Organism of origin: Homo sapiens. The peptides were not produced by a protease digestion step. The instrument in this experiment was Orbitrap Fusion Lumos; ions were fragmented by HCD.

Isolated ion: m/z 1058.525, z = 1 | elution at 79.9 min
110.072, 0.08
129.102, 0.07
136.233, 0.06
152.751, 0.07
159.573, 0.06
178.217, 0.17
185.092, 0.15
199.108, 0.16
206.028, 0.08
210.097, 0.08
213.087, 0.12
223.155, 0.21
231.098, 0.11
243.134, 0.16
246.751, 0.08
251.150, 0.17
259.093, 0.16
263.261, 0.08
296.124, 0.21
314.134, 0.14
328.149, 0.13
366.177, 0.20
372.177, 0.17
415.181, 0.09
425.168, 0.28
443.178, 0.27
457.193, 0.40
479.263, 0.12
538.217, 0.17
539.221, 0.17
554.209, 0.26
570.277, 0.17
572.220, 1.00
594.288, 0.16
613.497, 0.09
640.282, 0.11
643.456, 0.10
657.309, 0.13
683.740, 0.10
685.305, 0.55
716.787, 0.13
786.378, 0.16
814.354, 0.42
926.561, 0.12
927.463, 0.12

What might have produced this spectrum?
DPTEEIEIL, probability 0.99

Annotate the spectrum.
{"a2": 185.09, "b2": 213.09, "b3": 314.13, "int. PTE": 328.15, "int. EEI": 372.18, "a4": 415.18, "b4-H2O": 425.17, "b4": 443.18, "int. PTEE": 457.19, "b5-H2O": 554.21, "int. PTEEI": 570.28, "b5": 572.22, "a6": 657.31, "b6": 685.31, "b7": 814.35}

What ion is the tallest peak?
m/z 572.220 = b5; the first 5 residues (DPTEE), charge 1+.

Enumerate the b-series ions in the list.
b2, b3, b4, b5, b6 and b7.

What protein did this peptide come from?
Ribosomal protein S6 kinase alpha-3 (RPS6KA3, P51812), residues 459 to 467.